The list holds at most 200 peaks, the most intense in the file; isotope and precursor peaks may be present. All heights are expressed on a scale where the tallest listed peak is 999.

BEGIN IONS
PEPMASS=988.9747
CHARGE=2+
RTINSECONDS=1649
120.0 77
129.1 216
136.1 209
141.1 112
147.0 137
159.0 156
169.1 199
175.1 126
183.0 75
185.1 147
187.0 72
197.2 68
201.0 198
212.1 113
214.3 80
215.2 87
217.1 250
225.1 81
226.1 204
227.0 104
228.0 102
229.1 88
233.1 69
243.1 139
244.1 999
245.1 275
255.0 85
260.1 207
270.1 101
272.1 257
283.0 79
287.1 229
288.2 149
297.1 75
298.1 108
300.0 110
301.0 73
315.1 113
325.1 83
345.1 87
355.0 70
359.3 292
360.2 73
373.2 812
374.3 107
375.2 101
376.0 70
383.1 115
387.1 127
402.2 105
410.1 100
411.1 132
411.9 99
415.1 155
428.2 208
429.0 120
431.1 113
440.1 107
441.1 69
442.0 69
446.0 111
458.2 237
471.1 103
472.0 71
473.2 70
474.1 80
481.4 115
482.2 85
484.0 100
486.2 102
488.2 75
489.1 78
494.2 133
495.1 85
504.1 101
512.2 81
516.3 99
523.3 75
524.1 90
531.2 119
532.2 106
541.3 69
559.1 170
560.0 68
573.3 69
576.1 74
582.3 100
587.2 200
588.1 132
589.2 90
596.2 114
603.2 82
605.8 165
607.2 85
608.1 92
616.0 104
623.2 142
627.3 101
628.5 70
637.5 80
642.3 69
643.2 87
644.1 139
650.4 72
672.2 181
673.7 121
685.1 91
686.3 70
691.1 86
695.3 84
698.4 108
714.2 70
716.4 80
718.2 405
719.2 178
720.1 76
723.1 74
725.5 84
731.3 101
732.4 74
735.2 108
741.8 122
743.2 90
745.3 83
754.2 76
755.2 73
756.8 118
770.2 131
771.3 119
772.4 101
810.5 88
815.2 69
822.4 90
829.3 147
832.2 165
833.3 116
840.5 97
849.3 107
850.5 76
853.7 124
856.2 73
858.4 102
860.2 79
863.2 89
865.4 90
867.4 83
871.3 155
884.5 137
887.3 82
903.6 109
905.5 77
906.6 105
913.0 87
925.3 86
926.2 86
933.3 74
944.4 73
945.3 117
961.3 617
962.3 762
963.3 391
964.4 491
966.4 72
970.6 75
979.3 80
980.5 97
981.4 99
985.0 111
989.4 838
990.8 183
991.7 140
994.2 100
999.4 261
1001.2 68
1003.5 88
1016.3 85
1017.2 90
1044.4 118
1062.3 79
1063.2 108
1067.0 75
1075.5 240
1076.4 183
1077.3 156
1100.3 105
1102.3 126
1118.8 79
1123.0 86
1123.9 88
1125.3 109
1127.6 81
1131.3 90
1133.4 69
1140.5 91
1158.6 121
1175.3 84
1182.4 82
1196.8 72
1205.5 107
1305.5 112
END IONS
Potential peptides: {"LMQWLTENPNYEVDPK": "firm, 99%"}
Modified residues: none
Monoisotopic mass: 1975.9350 Da
Precursor error: -0.1 ppm
Share of listed intensity explained: 21%
Bonds covered: 9 of 15
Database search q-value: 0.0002
Protein match: Kismet, isoform C (kis, B7Z002)
Precursor neutral mass: 1975.935 Da
Assigned peaks:
y1-H2O	129.1
imm(Y)	136.1
y1	147.0
imm(W)	159.0
a2	217.1
y2-H2O	226.1
y2	244.1
b2	245.1
a3	345.1
b3	373.2
b3 M+1	374.3
y4	458.2
a4	531.2
b4-H2O	541.3
b4	559.1
b4 M+1	560.0
y8-NH3	944.4
y8	961.3
b8-NH3	999.4
y9	1075.5
y9 M+1	1076.4
y11	1305.5

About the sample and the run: Species in the dataset: Drosophila melanogaster and Homo sapiens. The protease used was trypsin. Note that the instrument was Orbitrap Fusion. Fragment m/z values are accurate only to about 0.5.